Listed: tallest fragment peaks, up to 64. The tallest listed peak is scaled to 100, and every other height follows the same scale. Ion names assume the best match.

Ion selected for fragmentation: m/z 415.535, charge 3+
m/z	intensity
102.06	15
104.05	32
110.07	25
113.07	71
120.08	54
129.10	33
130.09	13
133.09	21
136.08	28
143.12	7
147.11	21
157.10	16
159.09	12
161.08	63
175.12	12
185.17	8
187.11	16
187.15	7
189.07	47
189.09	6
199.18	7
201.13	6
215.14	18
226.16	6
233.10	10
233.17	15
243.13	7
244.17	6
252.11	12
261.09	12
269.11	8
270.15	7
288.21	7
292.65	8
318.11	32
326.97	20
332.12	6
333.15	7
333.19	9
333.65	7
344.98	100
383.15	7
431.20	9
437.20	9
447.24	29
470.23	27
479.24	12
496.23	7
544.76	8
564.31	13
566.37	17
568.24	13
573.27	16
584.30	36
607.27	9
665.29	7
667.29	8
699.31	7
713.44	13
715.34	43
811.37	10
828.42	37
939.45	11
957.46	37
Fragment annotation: 147.11 -> y1, 333.19 -> y2, 447.24 -> y3, 584.30 -> y4, 292.65 -> y4^2, 715.34 -> y5, 828.42 -> y6, 957.46 -> y7, 479.24 -> y7^2, 544.76 -> y8^2, 573.27 -> y9^2, 157.10 -> b2, 130.09 -> y1-NH3, 939.45 -> y7-H2O, 470.23 -> y7-H2O^2, 129.10 -> a2, 318.11 -> int GME, 383.15 -> int MHN, 496.23 -> int LMHN, 102.06 -> immonium E, 104.05 -> immonium M, 110.07 -> immonium H, 159.09 -> immonium W
First choice: VGMELMHNWK
Match probability: 99%
Modified residues: none
Theoretical neutral mass: 1243.5842 Da
Intensity explained: 40%
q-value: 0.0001
Organism: Saccharomyces cerevisiae
Observed mass: 1243.583 Da
Residues the ladder does not order: none

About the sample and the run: The sample under study is from Saccharomyces cerevisiae. Experimental condition: material: mitochondria; method: Orbitrap Exploris 480, DDA positive mode. Enzymatic digestion was performed using trypsin.